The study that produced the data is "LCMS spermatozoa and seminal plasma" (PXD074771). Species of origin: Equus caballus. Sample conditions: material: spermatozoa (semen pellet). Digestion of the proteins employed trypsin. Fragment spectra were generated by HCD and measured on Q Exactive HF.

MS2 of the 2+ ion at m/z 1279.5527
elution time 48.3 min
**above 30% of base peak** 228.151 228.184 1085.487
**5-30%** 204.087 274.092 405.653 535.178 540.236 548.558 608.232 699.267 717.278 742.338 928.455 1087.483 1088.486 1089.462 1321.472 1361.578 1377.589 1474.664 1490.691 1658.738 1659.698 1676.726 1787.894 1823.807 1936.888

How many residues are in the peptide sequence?
A total of 21 residues.

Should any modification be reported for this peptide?
Yes, modified as follows: carbamidomethylation on C1, oxidation on W9 and carbamidomethylation on C13.

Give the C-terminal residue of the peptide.
Arginine, i.e. R.

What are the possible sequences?
C(+57.02)TTDGSLFW(+15.99)ISWC(+57.02)SVTTSYDR
Posterior probability: 0.90
Competing matches: nothing close

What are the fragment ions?
b5 (535.18), y4 (540.24), b7-18 (717.28), y6 (742.34), y8 (928.46), y9 (1088.49), y18-18^2+ (1089.46), y11 (1361.58), y12 (1474.66), y13-18 (1658.74), y13-17 (1659.70), y13 (1676.73), y14 (1823.81), y15 (1936.89)